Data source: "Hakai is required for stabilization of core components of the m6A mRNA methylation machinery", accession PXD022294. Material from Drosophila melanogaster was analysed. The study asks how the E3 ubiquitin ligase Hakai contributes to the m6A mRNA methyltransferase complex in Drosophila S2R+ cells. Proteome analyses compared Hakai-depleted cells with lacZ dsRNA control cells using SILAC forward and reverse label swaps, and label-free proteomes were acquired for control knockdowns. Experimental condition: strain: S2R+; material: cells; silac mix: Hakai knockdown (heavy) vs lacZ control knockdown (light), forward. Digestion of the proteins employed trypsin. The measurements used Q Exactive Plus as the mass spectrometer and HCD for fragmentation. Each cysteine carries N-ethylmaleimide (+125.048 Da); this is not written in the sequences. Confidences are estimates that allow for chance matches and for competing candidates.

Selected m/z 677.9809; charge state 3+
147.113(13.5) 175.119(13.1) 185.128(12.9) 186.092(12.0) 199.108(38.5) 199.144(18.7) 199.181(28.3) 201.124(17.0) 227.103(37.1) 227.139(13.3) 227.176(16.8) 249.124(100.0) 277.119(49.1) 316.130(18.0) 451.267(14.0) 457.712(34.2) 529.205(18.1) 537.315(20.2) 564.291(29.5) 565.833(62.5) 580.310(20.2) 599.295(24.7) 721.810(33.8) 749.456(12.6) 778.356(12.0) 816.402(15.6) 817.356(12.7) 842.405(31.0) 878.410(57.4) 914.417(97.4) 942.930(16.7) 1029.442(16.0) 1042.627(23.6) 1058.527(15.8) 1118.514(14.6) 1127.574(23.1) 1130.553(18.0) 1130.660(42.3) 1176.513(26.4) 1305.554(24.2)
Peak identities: y1 (175.119), y4 (599.295), y5 (817.356), y6 (914.417), y6²⁺ (457.712), y7 (1029.442), y8 (1176.513), y9 (1305.554), y10²⁺ (721.810), y11²⁺ (778.356), y13²⁺ (878.410), y14²⁺ (942.930), b2 (277.119), b9 (1118.514), a2 (249.124), internal-II-CO (199.181), internal-SI (201.124), internal-II (227.176), internal-PW[Dioxidation] (316.130), internal-SIIH (451.267), internal-HEFD (529.205)
Likeliest peptide: FESIIHEFDPW[Dioxidation]FNYR
ID confidence: 90%
Precursor mass error: +2.3 ppm; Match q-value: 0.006; Protein's organism: Drosophila melanogaster; Precursor neutral mass: 2030.921 Da